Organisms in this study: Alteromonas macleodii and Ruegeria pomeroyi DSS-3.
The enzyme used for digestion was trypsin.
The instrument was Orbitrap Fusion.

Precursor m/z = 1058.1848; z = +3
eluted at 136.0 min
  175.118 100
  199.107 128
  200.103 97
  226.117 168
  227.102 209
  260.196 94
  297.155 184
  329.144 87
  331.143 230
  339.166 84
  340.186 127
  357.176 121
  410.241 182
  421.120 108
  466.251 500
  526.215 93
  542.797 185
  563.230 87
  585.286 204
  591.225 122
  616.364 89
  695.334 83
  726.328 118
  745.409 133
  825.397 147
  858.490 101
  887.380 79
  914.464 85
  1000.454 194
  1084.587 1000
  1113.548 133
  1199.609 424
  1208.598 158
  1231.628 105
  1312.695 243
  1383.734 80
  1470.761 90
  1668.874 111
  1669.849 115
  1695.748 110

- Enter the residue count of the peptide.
  Length: 28 residues.

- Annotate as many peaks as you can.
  {"y2 +IK": 260.196, "y5 +QEV": 616.364, "y6 +E": 745.409, "y7 +L": 858.490, "y9 +PE": 1084.587, "y9(2+)": 542.797, "y10 +D": 1199.609, "y11 +L": 1312.695, "y12 +A": 1383.734, "y13 +S": 1470.761, "y15 +PT": 1668.874, "b3 +GLC(+57.02)": 331.143, "b5 +ME": 591.225, "b8 +PQA": 887.380, "b9 +L": 1000.454, "b10 +L": 1113.548, "a5": 563.230, "internal PT": 199.107, "internal QA": 200.103, "internal PQ": 226.117, "internal EP": 227.102, "internal PQA": 297.155, "internal QEV-H2O": 339.166, "internal PEL": 340.186, "internal QEV": 357.176, "internal PQAL": 410.241, "internal C(+57.02)ME": 421.120, "internal PTSALD": 585.286, "internal PELEQE": 726.328}

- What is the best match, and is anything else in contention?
  GLC(+57.02)MEPQALLFDEPTSALDPELEQEVIK
Confidence in the match: confident